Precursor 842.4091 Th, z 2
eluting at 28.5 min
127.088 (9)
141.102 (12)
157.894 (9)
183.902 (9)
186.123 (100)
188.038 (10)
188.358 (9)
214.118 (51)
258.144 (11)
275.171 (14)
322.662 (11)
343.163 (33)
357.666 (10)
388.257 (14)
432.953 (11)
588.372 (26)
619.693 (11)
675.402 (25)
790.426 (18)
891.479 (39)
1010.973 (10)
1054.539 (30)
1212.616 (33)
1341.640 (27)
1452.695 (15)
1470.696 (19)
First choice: NVEEGTYTDSSLLQK
ID confidence: confident
Monoisotopic mass: 1682.7999 Da
Intensity explained: 81%
Bonds covered: 10 of 14
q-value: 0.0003
Order not fixed by the main ion series: N1-V2, G5-T6, S11-L12, Q14-K15
Assignments:
mz,ion
186.12,a2+
214.12,b2+
258.14,y2-NH3+
275.17,y2+
343.16,b3+
388.26,y3+
588.37,y5+
675.40,y6+
790.43,y7+
891.48,y8+
1054.54,y9+
1212.62,y11+
1341.64,y12+
1452.70,y13-H2O+
1470.70,y13+

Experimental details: Digested with trypsin. Instrument: Q Exactive HF (fragmentation by HCD).